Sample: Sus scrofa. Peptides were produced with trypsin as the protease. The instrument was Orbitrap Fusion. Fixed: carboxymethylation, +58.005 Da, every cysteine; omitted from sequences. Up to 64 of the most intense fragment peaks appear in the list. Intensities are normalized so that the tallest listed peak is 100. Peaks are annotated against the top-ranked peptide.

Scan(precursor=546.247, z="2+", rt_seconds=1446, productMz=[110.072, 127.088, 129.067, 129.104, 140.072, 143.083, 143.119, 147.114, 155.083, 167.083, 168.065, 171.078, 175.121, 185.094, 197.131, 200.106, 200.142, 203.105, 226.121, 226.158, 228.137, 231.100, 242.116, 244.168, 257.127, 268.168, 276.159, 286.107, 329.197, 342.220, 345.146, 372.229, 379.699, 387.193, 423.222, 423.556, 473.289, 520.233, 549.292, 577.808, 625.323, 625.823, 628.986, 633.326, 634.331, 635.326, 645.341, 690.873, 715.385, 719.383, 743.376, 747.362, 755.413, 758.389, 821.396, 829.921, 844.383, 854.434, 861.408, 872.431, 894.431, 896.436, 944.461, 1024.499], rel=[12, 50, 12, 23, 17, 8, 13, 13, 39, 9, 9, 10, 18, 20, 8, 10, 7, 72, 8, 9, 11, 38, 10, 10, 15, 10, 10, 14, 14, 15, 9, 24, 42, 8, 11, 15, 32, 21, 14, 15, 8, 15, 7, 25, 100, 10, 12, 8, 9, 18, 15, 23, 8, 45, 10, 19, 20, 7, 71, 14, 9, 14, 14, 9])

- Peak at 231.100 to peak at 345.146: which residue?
  Between the peaks lies a gap of 114.046, matching asparagine (N), for which the residue mass is 114.043.

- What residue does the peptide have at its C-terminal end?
  Lysine, K.

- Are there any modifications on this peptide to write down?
  No modification to report.

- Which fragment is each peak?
  147.114 is y1, 276.159 is y2, 520.233 is y4, 747.362 is y6, 861.408 is y7, 231.100 is b2, 345.146 is b3, 129.104 is y1-18, 387.193 is y3-18, 844.383 is y7-17, 203.105 is a2

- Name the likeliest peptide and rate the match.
  TENLNDEEK (probable)

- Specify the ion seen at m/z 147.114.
  Assignment for m/z 147.114: y1, i.e. the last residue (K), charge 1+.

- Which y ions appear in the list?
  y1, y2, y4, y6 and y7.

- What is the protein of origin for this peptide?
  Lymphocyte cytosolic protein 1 (LCP1, A0A4X1SET8), residues 620 to 628 (not unique: other genes encoding it, 12).

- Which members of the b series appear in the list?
  b2 and b3.